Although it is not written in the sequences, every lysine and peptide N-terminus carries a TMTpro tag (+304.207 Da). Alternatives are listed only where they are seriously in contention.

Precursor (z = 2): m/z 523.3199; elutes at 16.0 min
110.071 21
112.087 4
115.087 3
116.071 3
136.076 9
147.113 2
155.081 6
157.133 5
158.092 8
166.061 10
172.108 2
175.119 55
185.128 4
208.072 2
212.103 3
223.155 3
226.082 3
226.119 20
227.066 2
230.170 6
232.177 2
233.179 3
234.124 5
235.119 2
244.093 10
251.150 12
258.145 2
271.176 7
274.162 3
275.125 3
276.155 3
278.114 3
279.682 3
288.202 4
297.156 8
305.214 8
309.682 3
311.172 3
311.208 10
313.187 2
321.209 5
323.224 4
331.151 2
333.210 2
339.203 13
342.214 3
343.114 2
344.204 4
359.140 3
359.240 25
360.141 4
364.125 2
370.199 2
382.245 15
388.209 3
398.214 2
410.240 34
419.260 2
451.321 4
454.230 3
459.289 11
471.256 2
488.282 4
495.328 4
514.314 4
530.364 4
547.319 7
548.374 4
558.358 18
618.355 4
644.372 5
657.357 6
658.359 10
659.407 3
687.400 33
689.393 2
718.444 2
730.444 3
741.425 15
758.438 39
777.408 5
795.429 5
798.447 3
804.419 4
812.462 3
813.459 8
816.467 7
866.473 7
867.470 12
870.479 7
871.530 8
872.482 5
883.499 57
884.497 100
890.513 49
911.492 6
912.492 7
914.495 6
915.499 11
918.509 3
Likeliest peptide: PGVEAIR (prob. 0.99)
Modified residues: only the fixed ones
Theoretical neutral mass: 1044.6252 Da
Intensity explained: 27%
Bond coverage: 6 of 6
From protein: NADH-ubiquinone oxidoreductase 75 kDa subunit, mitochondrial (Ndufs1, Q91VD9)
Organism: Mus musculus
Precursor neutral mass: 1044.625 Da
Order not shown by the fragments: none
What each peak is:
mz,ion
112.087,R-NH3 immonium
158.092,y1-NH3
175.119,y1
271.176,y2-NH3
288.202,y2
305.214,whole tag
342.214,y3-NH3
359.240,y3
459.289,b2
471.256,y4-NH3
488.282,y4
514.314,prec-H2O++
530.364,a3
558.358,b3
644.372,y6
659.407,a4
687.400,b4
730.444,a5
758.438,b5

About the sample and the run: The sample was prepared from Mus musculus. The sample: extract: streptavidin-enriched biotinylated proteins; fraction: fraction 4. The enzyme used for digestion was trypsin. Fragmentation | HCD.